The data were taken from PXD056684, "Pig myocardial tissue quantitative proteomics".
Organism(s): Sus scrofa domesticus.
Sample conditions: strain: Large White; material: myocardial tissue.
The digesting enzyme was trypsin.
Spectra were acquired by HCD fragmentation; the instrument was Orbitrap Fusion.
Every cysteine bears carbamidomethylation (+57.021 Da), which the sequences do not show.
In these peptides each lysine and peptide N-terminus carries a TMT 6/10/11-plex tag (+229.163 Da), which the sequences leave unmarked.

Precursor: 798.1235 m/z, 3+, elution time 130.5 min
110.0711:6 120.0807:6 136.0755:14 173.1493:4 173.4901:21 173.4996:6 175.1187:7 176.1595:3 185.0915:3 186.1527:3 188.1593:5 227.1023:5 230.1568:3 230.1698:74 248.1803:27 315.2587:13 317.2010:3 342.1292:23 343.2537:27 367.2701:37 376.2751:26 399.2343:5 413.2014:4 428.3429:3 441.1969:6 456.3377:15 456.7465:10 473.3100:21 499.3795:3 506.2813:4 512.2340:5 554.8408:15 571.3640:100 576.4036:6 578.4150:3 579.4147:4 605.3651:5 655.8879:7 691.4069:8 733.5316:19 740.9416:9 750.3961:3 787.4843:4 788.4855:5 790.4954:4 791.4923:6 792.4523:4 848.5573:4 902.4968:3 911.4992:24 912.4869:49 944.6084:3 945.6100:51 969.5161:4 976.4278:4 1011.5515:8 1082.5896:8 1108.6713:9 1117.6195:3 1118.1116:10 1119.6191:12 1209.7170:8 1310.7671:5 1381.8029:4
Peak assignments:
376.2751 y1
733.5316 y2
367.2701 y2++
848.5573 y3
945.6100 y4
473.3100 y4++
1108.6713 y5
554.8408 y5++
1209.7170 y6
605.3651 y6++
1310.7671 y7
655.8879 y7++
1381.8029 y8
691.4069 y8++
740.9416 y9++
911.4992 y12++
343.2537 b1
456.3377 b2
571.3640 b3
912.4869 b6
1011.5515 b7
1082.5896 b8
902.4968 y12-H2O++
315.2587 a1
428.3429 a2
792.4523 parent-NH3+++
227.1023 internal PE
342.1292 internal DPE
441.1969 internal PEDV
512.2340 internal PEDVA
136.0755 immonium Y
230.1698 whole tag
Possible identities:
1. IIDPEDVATTYPDKK [possible]
2. LLDPEDVATTYPDKK [possible]
These differ only by I and L, which have the same mass.
Neutral mass: 2391.349 Da